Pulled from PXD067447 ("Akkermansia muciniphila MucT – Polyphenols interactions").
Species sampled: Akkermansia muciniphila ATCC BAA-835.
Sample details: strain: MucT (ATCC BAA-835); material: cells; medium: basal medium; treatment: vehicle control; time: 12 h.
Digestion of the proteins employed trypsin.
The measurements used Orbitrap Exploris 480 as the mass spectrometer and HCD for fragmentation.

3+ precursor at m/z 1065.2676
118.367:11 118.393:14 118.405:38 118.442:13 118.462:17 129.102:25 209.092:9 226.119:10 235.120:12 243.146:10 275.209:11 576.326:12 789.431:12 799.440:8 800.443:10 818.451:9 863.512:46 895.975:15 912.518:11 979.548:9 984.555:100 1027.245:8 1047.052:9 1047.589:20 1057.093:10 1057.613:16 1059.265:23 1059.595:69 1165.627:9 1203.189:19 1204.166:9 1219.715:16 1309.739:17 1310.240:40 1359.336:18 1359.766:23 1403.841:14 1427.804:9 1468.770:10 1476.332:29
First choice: NKPHVNVGTIGHVDHGKTSLTAAITSVLAKK (possible)
Measured neutral mass: 3192.781 Da
Fragment assignments: 275.209 y2 +KK; 1403.841 y14; 863.512 y17++ +HGK; 1203.189 y24++; 1309.739 y26++ +NV; 1427.804 y28++ +HV; 1476.332 y29++ +P; 984.555 y29+++; 243.146 b2 +NK; 576.326 b5 +PHV; 789.431 b7 +NV; 1468.770 b14; 895.975 b17++ +HGK; 129.102 y1-H2O; 912.518 y18-NH3++; 226.119 b2-NH3; 1059.265 parent-H2O+++; 1059.595 parent-NH3+++; 235.120 internal PH; 1310.240 y26++ isotope